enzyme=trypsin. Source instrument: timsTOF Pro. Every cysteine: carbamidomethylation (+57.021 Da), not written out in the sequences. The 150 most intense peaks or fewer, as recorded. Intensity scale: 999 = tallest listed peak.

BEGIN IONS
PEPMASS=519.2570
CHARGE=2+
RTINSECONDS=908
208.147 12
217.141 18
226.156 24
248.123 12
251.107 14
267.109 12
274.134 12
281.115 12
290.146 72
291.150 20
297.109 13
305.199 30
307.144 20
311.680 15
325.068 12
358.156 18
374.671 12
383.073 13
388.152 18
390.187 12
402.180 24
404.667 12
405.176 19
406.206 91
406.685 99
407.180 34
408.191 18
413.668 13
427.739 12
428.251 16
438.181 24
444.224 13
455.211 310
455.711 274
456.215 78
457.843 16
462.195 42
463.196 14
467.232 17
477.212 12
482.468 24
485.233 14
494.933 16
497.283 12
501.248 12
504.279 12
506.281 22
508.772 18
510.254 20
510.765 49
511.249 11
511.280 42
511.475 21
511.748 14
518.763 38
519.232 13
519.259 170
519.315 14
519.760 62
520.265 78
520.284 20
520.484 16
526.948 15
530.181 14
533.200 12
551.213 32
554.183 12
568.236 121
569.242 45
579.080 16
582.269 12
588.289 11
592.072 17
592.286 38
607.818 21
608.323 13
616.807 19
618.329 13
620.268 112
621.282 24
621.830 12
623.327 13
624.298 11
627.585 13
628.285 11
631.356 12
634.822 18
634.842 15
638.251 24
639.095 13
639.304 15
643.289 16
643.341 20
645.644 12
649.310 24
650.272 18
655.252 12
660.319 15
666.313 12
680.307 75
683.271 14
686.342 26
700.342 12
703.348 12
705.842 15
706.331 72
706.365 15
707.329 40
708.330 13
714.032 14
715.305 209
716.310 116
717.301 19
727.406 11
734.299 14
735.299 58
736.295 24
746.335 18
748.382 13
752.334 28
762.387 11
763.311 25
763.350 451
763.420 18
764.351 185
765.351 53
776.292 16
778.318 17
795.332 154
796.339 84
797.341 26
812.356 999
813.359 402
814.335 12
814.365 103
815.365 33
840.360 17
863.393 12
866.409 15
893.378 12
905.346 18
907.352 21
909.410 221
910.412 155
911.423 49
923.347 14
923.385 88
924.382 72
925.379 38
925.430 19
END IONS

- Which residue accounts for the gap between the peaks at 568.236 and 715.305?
  Gap 147.069: phenylalanine (F), residue mass 147.068.

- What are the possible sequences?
  1. KPPFYDDR	secure, 99%

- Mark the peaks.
  290.146 is y_2 +DR | 405.176 is y_3 +D | 568.236 is y_4 +Y | 715.305 is y_5 +F | 358.156 is y_5^2 | 812.356 is y_6 +P | 406.685 is y_6^2 | 909.410 is y_7 +P | 455.211 is y_7^2 | 226.156 is b_2 +KP | 863.393 is b_7 | 551.213 is y_4-NH3 | 795.332 is y_6-NH3 | 208.147 is b_2-H2O | 305.199 is b_3-H2O | 510.254 is p-H2O^2 | 519.259 is p^2 | 408.191 is internal-PFY | 620.268 is internal-PPFYD | 735.299 is internal-PPFYDD | 291.150 is y_2 M+1 | 455.711 is y_7^2 M+1 | 456.215 is y_7^2 M+2 | 519.760 is p^2 M+1 | 520.265 is p^2 M+2 | 569.242 is y_4 M+1 | 716.310 is y_5 M+1 | 736.295 is internal-PPFYDD M+1 | 796.339 is y_6-NH3 M+1 | 797.341 is y_6-NH3 M+2 | 813.359 is y_6 M+1 | 814.365 is y_6 M+2 | 815.365 is y_6 M+3 | 910.412 is y_7 M+1 | 911.423 is y_7 M+2

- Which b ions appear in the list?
  b2 and b7.

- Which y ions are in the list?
  y2, y3, y4, y5, y6 and y7.